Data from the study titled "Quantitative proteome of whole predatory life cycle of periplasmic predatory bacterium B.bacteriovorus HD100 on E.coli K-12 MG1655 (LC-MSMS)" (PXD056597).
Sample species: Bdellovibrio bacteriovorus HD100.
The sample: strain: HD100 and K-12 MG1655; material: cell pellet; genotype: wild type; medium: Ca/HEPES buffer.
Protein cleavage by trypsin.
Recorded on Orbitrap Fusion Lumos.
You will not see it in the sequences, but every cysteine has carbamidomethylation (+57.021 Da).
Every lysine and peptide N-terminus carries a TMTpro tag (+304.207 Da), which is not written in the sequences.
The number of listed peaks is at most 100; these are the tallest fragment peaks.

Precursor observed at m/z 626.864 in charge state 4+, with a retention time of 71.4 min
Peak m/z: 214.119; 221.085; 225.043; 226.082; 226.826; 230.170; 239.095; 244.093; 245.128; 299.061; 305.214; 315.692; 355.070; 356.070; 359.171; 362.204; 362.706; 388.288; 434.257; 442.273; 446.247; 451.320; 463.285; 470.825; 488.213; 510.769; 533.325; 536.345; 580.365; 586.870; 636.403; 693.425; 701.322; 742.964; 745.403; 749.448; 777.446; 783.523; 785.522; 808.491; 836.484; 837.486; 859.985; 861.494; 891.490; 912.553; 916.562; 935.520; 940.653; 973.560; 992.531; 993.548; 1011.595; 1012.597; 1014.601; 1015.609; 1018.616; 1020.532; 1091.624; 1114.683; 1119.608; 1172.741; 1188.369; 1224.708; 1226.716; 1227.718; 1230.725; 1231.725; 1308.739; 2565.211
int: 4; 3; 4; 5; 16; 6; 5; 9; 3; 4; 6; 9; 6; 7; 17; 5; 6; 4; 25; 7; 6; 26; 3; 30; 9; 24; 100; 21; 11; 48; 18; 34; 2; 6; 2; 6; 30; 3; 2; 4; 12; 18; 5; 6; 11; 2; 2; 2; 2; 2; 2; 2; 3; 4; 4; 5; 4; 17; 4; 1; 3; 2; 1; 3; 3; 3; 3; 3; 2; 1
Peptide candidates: {"EVPFNEVNVTMGKK": "confident, 99%"}
Modified residues: only the fixed ones
Monoisotopic mass: 2503.4290 Da
Share of listed intensity explained: 65%
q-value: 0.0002
From protein: DNA-directed RNA polymerase subunit beta' (rpoC, Q6MJ10)
Organism: Bdellovibrio bacteriovorus
Neutral mass: 2503.427 Da
Stretches of unproven order: P3-F4, G12-K13
Labelled peaks:
214.119,internal VN
226.082,internal NE-H2O
244.093,internal NE
245.128,internal PF
305.214,intact tag
359.171,internal PFN
434.257,b1
451.320,y1
470.825,y3 2+
488.213,internal PFNE
533.325,b2
536.345,y4 2+
586.870,y5 2+
636.403,y6 2+
693.425,y7 2+
701.322,internal PFNEVN
742.964,y8 2+
749.448,a4
777.446,b4
891.490,b5
992.531,a6
1020.532,b6
1119.608,b7
1172.741,y5